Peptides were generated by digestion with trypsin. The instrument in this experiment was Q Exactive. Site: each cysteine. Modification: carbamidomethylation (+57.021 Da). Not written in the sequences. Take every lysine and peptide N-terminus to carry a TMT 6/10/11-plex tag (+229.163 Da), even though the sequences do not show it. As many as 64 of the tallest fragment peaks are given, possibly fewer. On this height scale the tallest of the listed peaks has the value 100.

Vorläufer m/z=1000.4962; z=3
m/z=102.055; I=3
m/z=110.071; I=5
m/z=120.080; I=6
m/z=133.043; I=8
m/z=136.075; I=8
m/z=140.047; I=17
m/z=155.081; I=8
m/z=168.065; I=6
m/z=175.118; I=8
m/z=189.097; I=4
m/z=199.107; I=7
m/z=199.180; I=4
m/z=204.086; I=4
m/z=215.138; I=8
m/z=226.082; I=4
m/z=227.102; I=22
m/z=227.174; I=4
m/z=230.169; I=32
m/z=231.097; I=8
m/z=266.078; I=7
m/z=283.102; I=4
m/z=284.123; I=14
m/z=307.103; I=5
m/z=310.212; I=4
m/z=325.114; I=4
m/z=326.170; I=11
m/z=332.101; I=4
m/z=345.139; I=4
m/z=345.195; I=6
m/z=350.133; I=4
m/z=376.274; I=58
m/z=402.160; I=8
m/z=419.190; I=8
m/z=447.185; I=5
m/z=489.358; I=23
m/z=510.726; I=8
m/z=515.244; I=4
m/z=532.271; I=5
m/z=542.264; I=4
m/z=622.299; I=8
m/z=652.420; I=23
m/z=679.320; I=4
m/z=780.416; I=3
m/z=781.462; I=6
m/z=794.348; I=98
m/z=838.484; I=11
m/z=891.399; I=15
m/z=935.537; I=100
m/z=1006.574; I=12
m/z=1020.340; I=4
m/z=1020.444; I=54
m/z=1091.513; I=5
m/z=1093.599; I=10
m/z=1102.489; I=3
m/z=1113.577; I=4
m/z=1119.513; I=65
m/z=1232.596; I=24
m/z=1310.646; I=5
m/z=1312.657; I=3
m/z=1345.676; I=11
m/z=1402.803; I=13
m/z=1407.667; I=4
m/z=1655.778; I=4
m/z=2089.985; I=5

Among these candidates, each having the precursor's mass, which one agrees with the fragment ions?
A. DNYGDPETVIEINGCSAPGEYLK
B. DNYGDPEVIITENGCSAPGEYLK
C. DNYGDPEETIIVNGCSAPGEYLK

Selected: B, DNYGDPEVIITENGCSAPGEYLK. b and y ions matched to peaks: 15 for A, 18 for B and 15 for C.

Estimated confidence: secure
Explained peaks: 376.27 is y1, 489.36 is y2, 652.42 is y3, 781.46 is y4, 838.48 is y5, 935.54 is y6, 1006.57 is y7, 1093.60 is y8, 1310.65 is y10, 345.20 is b1, 622.30 is b3, 679.32 is b4, 794.35 is b5, 891.40 is b6, 1020.44 is b7, 1119.51 is b8, 1232.60 is b9, 1345.68 is b10, 1407.67 is y11-NH3, 1102.49 is b8-NH3, 1091.51 is a8, 155.08 is internal-PG, 199.11 is internal-PE-CO, 199.18 is internal-II-CO, 215.14 is internal-IT, 227.10 is internal-PE, 227.17 is internal-II, 231.10 is internal-TE, 284.12 is internal-PGE, 326.17 is internal-PEV, 332.10 is internal-NGC, 345.14 is internal-TEN, 350.13 is internal-GEY, 402.16 is internal-TENG, 447.19 is internal-PGEY, 102.06 is Imm-E, 133.04 is Imm-C(cam), 136.08 is Imm-Y, 230.17 is whole tag